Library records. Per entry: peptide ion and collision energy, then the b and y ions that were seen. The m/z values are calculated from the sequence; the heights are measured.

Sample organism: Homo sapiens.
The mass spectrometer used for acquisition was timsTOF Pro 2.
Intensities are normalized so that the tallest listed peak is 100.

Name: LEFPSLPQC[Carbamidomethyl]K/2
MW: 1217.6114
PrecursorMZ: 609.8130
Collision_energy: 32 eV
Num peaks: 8
243.134 91 b2
307.143 80 y2
390.202 40 b3
532.255 53 y4
645.339 62 y5
732.371 64 y6
829.424 40 y7
976.492 100 y8

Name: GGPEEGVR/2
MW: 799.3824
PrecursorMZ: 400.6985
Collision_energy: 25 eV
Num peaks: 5
331.209 100 y3
460.251 69 y4
470.188 30 b5
589.294 86 y5
686.347 83 y6

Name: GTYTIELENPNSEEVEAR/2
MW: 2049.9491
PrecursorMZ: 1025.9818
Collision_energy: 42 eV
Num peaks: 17
322.140 44 b3
375.199 62 y3
423.187 64 b4
474.267 26 y4
536.271 100 b5
603.310 62 y5
665.314 85 b6
732.352 65 y6
778.398 50 b7
819.384 26 y7
907.441 12 b8
933.427 32 y8
1021.484 13 b9
1030.480 98 y9
1144.523 27 y10
1273.566 15 y11
1386.650 15 y12

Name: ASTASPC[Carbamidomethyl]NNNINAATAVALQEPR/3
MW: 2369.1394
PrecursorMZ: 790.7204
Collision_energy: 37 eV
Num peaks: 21
260.124 69 b3
272.172 50 y2
331.161 33 b4
401.214 83 y3
418.193 55 b5
492.777 42 y9++
528.296 28 y10++
529.273 64 y4
642.357 67 y5
713.394 100 y6
789.320 25 b8
791.421 34 y15++
812.462 42 y7
883.500 52 y8
976.984 39 y18++
984.547 46 y9
1017.405 26 b10
1055.584 23 y10
1126.621 44 y11
1130.490 12 b11
1240.664 25 y12

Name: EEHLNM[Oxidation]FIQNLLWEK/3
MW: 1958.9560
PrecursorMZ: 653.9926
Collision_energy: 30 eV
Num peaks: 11
459.195 100 b7++
462.235 21 y3
509.235 44 b4
575.319 79 y4
623.278 42 b5
688.403 21 y5
693.330 54 b11++
770.314 90 b6
802.446 77 y6
917.382 90 b7
930.504 52 y7

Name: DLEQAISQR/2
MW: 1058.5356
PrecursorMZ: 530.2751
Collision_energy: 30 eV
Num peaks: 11
229.118 8 b2
303.178 16 y2
358.161 18 b3
390.210 50 y3
486.219 19 b4
503.294 39 y4
557.257 9 b5
574.331 63 y5
702.389 100 y6
831.432 23 y7
944.516 2 y8

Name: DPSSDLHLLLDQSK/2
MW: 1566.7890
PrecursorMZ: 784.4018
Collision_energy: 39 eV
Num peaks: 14
213.087 39 b2
362.203 73 y3
387.151 34 b4
477.230 81 y4
502.178 73 b5
590.314 77 y5
615.262 64 b6
703.398 100 y6
752.321 56 b7
816.483 55 y7
865.405 33 b8
953.541 17 y8
1066.625 20 y9
1091.573 42 b10

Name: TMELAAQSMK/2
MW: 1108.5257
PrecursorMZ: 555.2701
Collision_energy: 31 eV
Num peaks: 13
233.095 51 b2
278.153 25 y2
362.138 61 b3
365.185 76 y3
475.222 38 b4
493.244 42 y4
546.259 63 b5
564.281 99 y5
617.296 27 b6
635.318 95 y6
748.402 85 y7
877.445 100 y8
1008.485 9 y9

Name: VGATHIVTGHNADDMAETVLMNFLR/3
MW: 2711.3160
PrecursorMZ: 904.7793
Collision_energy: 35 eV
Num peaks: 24
288.203 13 y2
435.271 46 y3
466.241 41 b5
487.264 49 b10++
544.286 100 b11++
549.314 27 y4
579.325 11 b6
637.318 57 b13++
680.355 12 y5
694.831 53 b14++
760.352 47 b15++
793.439 38 y6
795.870 55 b16++
813.387 74 y14++
860.391 47 b17++
892.507 24 y7
910.915 25 b18++
960.449 74 b19++
967.448 71 y17++
1016.991 25 b20++
1082.512 30 b21++
1122.598 40 y9
1193.635 56 y10
1269.609 69 b24++

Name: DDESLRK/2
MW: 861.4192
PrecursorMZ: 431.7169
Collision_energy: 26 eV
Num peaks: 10
231.061 8 b2
303.214 7 y2
360.104 12 b3
416.298 28 y3
447.136 5 b4
503.330 100 y4
560.220 3 b5
632.373 86 y5
716.321 7 b6
747.400 22 y6

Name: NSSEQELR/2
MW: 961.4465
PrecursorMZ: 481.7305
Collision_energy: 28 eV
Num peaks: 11
288.203 24 y2
289.114 13 b3
417.246 32 y3
418.157 17 b4
545.304 100 y4
546.215 11 b5
674.347 56 y5
675.258 10 b6
761.379 86 y6
788.342 10 b7
848.411 35 y7

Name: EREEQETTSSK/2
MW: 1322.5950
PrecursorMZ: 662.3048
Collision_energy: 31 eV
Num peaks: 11
286.151 22 b2
321.177 22 y3
422.225 100 y4
523.272 20 y5
544.236 49 b4
672.295 43 b5
780.373 61 y7
801.337 43 b6
1003.433 47 b8
1090.465 43 b9
1177.497 22 b10

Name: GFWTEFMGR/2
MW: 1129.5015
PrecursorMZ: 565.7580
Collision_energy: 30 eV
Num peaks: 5
232.140 36 y2
510.249 75 y4
639.292 57 y5
740.340 100 y6
926.419 33 y7